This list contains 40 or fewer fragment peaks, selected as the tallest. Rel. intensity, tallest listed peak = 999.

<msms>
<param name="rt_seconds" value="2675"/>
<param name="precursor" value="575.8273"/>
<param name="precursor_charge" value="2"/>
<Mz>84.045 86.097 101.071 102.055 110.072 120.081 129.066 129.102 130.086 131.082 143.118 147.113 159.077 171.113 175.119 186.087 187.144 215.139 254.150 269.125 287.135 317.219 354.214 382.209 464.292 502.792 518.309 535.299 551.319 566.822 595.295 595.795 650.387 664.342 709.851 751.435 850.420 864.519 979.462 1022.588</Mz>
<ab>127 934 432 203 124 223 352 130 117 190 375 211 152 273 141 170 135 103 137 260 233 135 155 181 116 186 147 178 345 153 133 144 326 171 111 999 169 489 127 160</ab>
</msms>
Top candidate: GAGTLTVSFGIK - 0.99
Error: +0.6 ppm | Matched intensity: 77% | Cleavages seen: 8 of 11 | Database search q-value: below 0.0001 | Measured neutral mass: 1149.640 Da
Assigned peaks: 147.113 y1, 317.219 y3, 551.319 y5, 650.387 y6, 751.435 y7, 864.519 y8, 1022.588 y10, 129.066 b2, 186.087 b3, 287.135 b4, 129.102 y1-H2O, 130.086 y1-NH3, 502.792 y10-H2O²⁺, 269.125 b4-H2O, 382.209 b5-H2O, 101.071 a2, 566.822 parent-H2O²⁺, 131.082 int. GT-CO, 143.118 int. GI-CO, 159.077 int. GT, 171.113 int. GI, 187.144 int. TL-CO, 215.139 int. TL, 86.097 imm L/I, 120.081 imm F

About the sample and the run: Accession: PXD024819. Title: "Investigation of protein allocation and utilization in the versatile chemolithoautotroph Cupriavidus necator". The sample originates from Cupriavidus necator H16. Sample details: strain: H16 (DSM 428); genome: GCA_000009285.2; material: whole cells; setting: chemostat steady state; medium: minimal medium, ammonium limitation (fructose carbon source); dilution rate: 0.20 per hour. Enzymatic digestion was performed using trypsin. Fragmentation: HCD; instrument: Q Exactive HF.